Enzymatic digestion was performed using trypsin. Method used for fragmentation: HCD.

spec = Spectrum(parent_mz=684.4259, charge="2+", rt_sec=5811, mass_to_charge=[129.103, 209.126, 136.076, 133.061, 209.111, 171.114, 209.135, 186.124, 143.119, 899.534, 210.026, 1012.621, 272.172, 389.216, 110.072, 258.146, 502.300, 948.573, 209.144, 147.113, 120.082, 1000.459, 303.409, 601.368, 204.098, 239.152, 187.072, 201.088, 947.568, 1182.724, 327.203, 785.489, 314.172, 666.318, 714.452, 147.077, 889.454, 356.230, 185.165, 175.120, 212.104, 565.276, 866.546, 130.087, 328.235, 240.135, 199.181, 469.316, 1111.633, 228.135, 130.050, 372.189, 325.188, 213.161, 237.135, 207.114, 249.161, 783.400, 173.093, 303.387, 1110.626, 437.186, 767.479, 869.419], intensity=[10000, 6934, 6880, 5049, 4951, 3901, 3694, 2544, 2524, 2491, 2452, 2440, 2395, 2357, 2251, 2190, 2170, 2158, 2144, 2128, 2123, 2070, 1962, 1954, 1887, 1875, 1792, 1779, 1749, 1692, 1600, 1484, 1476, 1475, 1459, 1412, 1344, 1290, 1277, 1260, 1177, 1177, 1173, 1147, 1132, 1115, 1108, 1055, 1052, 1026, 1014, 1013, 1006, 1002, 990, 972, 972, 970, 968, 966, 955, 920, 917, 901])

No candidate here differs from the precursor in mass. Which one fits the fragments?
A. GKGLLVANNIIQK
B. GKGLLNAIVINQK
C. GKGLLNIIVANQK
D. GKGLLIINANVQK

B. Ion matches (b and y): 7 for A, 14 for B, 9 for C and 7 for D.

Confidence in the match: 0.99
Fragment ions: 129.10 y_1-H2O, 130.09 y_1-NH3, 147.11 y_1, 186.12 b_2, 258.15 y_2-NH3, 327.20 int VIN, 328.24 a_4, 356.23 b_4, 372.19 y_3-NH3, 389.22 y_3, 469.32 b_5, 502.30 y_4, 601.37 y_5, 714.45 y_6, 767.48 b_8, 785.49 y_7, 866.55 b_9, 899.53 y_8, 1012.62 y_9, 1182.72 y_11